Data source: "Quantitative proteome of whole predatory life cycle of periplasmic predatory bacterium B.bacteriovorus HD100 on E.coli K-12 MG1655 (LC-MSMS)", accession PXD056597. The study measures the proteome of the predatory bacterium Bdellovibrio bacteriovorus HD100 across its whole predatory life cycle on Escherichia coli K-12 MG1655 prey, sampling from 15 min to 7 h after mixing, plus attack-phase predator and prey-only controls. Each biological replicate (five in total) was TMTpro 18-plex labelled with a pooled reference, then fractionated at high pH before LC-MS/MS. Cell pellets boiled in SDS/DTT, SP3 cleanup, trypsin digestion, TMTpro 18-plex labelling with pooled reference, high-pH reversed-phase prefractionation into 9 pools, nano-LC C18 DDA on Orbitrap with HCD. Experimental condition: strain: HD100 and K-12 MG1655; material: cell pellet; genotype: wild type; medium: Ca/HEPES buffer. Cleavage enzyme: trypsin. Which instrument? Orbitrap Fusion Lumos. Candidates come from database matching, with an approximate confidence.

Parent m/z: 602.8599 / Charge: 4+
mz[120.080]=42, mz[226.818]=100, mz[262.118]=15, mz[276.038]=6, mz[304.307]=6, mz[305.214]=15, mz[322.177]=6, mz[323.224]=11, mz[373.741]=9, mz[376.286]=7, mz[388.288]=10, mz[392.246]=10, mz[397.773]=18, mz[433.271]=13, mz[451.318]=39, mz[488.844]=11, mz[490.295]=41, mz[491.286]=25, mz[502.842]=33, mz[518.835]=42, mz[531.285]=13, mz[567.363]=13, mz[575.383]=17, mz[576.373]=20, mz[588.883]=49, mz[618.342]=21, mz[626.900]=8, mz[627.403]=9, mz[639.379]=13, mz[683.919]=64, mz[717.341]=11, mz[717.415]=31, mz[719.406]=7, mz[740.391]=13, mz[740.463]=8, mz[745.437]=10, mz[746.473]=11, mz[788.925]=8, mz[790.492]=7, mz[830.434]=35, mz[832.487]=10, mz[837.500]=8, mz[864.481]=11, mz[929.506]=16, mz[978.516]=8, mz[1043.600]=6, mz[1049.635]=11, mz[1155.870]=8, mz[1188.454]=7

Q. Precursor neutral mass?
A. With 1.00728 as the proton mass, (m/z − 1.00728) × 4 = 2407.410 Da.

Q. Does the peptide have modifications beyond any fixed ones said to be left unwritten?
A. Yes, as follows: a TMTpro tag on the N-terminus and a TMTpro tag on K1.

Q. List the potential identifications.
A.
* (+304.21)-K(+304.21)GPIFTNIVLADEINR (99%)

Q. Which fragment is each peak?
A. F immonium = 120.080; whole tag = 305.214; b2++ = 397.773; b4++ = 502.842; y4 = 531.285; b5-H2O++ = 567.363; b5++ = 576.373; b6++ = 626.900; b6++ 13C = 627.403; b7++ = 683.919; b8++ = 740.463; y7 = 830.434; y8 = 929.506